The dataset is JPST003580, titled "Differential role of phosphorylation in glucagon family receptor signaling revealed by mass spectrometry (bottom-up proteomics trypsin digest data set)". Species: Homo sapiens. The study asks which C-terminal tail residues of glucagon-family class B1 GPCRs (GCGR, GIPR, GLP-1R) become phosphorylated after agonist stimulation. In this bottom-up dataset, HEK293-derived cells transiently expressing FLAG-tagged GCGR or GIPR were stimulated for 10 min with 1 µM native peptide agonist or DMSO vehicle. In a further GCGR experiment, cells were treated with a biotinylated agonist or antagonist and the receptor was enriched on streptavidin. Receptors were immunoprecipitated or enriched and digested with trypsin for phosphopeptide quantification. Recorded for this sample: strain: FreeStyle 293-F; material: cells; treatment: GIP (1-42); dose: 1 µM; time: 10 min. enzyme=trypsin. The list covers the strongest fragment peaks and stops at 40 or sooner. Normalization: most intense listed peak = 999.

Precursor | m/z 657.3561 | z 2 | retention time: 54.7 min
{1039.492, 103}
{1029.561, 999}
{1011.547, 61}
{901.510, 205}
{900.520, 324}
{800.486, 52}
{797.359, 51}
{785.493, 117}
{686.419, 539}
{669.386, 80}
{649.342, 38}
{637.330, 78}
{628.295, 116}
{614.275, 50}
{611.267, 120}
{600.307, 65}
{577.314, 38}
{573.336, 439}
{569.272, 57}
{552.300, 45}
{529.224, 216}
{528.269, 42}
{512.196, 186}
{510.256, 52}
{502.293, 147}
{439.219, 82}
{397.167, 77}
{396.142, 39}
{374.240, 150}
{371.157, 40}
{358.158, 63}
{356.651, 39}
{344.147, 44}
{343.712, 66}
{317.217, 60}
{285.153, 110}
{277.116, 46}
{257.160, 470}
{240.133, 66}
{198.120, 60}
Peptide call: [+57.0215]-NIEDVIAQGIGK (confidence 0.40) or other (confidence 0.60)
Neutral mass: 1312.698 Da
Fragment annotation:
* 257.160 = a2
* 285.153 = b2
* 317.217 = y3
* 343.712 = y7(2+)
* 344.147 = internal-EDV
* 358.158 = internal-IED
* 374.240 = y4
* 397.167 = b3-NH3
* 502.293 = y5
* 512.196 = b4-NH3
* 529.224 = b4
* 573.336 = y6
* 611.267 = b5-NH3
* 628.295 = b5
* 669.386 = y7-NH3
* 686.419 = y7
* 785.493 = y8
* 900.520 = y9
* 1011.547 = y10-H2O
* 1029.561 = y10